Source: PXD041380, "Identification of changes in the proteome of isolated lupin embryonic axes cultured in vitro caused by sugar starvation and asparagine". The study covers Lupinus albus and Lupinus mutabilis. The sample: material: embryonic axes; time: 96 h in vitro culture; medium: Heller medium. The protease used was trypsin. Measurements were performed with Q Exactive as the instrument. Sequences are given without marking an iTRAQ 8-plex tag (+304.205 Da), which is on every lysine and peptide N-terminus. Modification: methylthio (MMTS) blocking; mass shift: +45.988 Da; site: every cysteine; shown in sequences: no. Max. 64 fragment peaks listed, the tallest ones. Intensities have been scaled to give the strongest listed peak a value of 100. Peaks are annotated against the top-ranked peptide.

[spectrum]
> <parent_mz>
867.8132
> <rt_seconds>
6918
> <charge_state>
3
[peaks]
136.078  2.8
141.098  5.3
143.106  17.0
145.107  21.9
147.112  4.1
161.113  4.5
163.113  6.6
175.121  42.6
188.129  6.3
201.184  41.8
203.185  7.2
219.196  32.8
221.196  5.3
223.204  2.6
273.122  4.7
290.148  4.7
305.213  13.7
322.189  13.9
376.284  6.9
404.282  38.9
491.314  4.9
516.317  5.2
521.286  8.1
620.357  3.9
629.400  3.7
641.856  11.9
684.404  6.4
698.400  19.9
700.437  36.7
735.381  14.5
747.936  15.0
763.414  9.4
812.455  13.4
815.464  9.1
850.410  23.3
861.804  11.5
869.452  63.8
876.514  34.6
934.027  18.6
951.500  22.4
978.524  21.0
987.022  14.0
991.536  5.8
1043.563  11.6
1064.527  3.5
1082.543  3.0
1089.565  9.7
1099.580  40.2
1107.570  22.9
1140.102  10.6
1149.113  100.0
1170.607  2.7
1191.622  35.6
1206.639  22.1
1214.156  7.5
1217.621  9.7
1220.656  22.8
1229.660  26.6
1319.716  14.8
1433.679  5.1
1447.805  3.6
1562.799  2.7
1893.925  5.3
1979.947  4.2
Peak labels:
175.121,y1
290.148,y2
516.317,y4
629.400,y5
700.437,y6
815.464,y7
978.524,y8
1107.570,y9
1206.639,y10
1319.716,y11
876.514,y12++
934.027,y13++
991.536,y14++
1099.580,y16++
404.282,b1
491.314,b2
620.357,b3
735.381,b4
850.410,b5
641.856,b6++
698.400,b7++
747.936,b8++
812.455,b9++
951.500,b11++
987.022,b12++
1043.563,b13++
1214.156,b16++
273.122,y2-NH3
1089.565,y9-H2O
376.284,a1
861.804,parent-H2O+++
136.078,Imm-Y
305.213,tag ion
Candidates, best first:
#1 VSEDDKLVEYDALLLDR [very strong, 99%]
Modifications: only the fixed ones; Monoisotopic mass: 2600.4159 Da; Explained intensity: 52%; Cleavages seen: 15 of 16; Observed mass: 2600.418 Da; Residues whose order the peaks leave open: none